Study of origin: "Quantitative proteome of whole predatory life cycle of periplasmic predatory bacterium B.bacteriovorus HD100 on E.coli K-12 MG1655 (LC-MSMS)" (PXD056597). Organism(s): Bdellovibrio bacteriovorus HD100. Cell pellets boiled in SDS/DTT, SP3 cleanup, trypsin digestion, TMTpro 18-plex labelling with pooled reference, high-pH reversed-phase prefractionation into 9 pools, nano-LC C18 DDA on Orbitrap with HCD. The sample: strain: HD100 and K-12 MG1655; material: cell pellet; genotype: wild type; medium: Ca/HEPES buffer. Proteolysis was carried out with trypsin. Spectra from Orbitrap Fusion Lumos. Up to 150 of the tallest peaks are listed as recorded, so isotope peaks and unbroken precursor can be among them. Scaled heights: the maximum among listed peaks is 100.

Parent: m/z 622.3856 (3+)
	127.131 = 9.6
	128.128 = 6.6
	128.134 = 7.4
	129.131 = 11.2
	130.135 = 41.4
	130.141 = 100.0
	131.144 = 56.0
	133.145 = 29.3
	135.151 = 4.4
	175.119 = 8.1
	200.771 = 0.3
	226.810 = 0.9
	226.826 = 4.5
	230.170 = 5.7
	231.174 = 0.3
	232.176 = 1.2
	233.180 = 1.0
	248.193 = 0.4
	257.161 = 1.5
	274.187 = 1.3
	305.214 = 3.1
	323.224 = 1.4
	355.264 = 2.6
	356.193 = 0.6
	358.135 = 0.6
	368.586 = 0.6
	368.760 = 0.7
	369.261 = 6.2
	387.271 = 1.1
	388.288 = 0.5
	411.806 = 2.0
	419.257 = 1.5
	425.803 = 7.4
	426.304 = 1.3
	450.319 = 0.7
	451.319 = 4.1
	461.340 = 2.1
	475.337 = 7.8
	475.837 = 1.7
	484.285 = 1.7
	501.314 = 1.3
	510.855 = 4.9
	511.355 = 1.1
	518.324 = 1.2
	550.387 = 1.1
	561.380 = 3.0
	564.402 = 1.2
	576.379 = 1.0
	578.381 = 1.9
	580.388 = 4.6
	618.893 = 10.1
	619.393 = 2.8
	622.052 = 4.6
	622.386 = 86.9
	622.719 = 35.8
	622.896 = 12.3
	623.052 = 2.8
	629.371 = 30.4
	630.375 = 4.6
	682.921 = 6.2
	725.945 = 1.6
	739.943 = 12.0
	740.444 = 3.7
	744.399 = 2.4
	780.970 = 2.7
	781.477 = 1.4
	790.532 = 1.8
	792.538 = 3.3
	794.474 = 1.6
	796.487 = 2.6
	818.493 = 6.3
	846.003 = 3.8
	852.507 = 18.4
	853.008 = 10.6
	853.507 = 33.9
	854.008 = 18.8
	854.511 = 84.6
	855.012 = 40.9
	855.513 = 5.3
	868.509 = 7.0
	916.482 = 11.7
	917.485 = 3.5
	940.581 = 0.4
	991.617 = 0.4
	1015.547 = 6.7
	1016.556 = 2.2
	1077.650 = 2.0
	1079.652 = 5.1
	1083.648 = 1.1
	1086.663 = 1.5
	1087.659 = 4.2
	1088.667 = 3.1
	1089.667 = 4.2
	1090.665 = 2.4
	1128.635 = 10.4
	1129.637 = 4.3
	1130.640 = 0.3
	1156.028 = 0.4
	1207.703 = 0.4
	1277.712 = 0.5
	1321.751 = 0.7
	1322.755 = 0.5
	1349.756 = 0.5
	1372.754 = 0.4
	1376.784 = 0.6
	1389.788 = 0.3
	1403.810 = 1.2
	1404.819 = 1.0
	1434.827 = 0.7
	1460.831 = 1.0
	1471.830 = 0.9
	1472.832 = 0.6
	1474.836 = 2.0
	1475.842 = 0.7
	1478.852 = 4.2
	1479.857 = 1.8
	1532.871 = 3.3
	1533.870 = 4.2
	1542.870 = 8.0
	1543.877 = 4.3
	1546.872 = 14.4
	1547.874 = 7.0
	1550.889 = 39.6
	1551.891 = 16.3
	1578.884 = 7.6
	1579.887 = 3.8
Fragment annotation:
  175.12 y1 +R
  274.19 y2 +V
  387.27 y3 +L
  501.31 y4 +N
  629.37 y5 +Q
  744.40 y6 +D
  916.48 y8 +AT
  1015.55 y9 +V
  1128.64 y10 +L
  369.26 b1²⁺ +(tmtpro)-K(tmtpro)
  425.80 b2²⁺ +L
  475.34 b3²⁺ +V
  510.86 b4²⁺ +A
  561.38 b5²⁺ +T
  618.89 b6²⁺ +D
  682.92 b7²⁺ +Q
  739.94 b8²⁺ +N
  796.49 b9²⁺ +L
  257.16 y2-NH3
  484.29 y4-NH3
  622.39 p³⁺
  356.19 int QNL
  358.14 int DQN
  305.21 tag ion
  127.13 tag reporter
  128.13 tag reporter
  128.13 tag reporter
  129.13 tag reporter
  130.14 tag reporter
  130.14 tag reporter
  131.14 tag reporter
  133.15 tag reporter
  135.15 tag reporter
  426.30 b2²⁺ iso1
  475.84 b3²⁺ iso1
  511.36 b4²⁺ iso1
  619.39 b6²⁺ iso1
  622.72 p³⁺ iso1
  623.05 p³⁺ iso2
  630.38 y5 iso1
  740.44 b8²⁺ iso1
  917.49 y8 iso1
  1016.56 y9 iso1
  1129.64 y10 iso1
  1130.64 y10 iso2
Candidates:
1. (tmtpro)-K(tmtpro)LVATDQNLVR, probability 99%
Mods: a TMTpro tag on the N-terminus and a TMTpro tag on K1; Formula: C70[13C]14H147N19[15N]4O23; Precursor mass error: -2.2 ppm; Explained intensity: 55%; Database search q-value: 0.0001; Protein: Chromosome partition protein Smc (smc, Q6MNS9); Residues: 183-193; Organism: Bdellovibrio bacteriovorus; Measured neutral mass: 1864.135 Da